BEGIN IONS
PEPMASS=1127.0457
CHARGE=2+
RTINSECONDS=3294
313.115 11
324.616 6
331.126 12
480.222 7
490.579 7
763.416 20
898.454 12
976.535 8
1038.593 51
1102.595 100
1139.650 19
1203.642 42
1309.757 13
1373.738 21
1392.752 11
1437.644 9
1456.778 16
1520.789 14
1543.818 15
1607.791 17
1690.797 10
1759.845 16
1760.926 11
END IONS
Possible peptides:
  GGESVDTSM[Oxidation]GLTPLEGLIM[Oxidation]GTR, probability 90%
Modifications: oxidation on M9 and oxidation on M19
Mass error: +4.6 ppm
Protein match: Acetate kinase (ackA, B0M9X0)
Residues: 221-242
Precursor neutral mass: 2252.077 Da
Stretches of unproven order: G1-S4, V5-T7, G10-L11, P13-E15, G16-I18, M19-R22
Assigned peaks:
480.222  y4
763.416  y7
1102.595  y10
1203.642  y11
1373.738  y13
1520.789  y14
1607.791  y15
331.126  b4
1038.593  y10-CH4SO
1139.650  y11-CH4SO
1309.757  y13-CH4SO
1456.778  y14-CH4SO
1543.818  y15-CH4SO
313.115  b4-H2O

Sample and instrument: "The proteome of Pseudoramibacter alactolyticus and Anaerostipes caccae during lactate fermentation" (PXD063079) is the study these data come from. The study covers Anaerostipes caccae and Pseudoramibacter alactolyticus. Recorded for this sample: material: cells; time: mid-exponential phase. Cleaved with trypsin. Spectra from Q Exactive, fragmentation method HCD.